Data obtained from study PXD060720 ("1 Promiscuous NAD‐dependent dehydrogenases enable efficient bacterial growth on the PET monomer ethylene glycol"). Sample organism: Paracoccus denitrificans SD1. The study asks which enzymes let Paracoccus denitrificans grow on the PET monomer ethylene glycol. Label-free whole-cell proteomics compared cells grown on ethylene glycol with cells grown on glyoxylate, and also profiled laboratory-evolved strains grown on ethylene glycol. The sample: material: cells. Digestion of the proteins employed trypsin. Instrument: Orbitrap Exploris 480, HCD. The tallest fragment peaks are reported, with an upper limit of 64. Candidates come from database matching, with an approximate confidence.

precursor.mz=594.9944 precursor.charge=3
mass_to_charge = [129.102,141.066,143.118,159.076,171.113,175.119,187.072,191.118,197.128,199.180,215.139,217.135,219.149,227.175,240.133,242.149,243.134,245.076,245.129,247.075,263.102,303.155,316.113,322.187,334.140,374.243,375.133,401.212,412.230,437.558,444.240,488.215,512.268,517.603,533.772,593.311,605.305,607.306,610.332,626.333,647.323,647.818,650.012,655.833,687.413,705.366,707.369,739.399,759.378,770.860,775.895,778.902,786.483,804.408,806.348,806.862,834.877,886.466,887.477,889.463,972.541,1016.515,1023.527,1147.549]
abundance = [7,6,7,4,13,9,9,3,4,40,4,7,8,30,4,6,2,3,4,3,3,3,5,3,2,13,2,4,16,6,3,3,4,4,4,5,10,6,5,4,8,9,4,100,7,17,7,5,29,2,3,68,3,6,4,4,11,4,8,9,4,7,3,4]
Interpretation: LIFVPFQDGRPSGPPR
Match confidence: confident, 99%
Mods: none
Share of listed intensity explained: 55%
Protein match: Putative L-sorbosone dehydrogenase (Pden_1949, A1B3E7)
Position in protein: 368-383
Matched peaks: [(175.119, "y1"), (610.332, "y6"), (412.230, "y8^2"), (533.772, "y10^2"), (607.306, "y11^2"), (655.833, "y12^2"), (705.366, "y13^2"), (778.902, "y14^2"), (227.175, "b2"), (374.243, "b3"), (647.323, "y12-NH3^2"), (199.180, "a2"), (197.128, "int VP"), (217.135, "int PF-CO"), (245.129, "int PF")]
Probable second peptide in the scan: IGAMDFMEKPFNPER [z=3] - b2 171.113, b3 242.149, y3 401.212, b5 488.215, y6 759.378, y7 887.477, y8 1016.515, y9 1147.549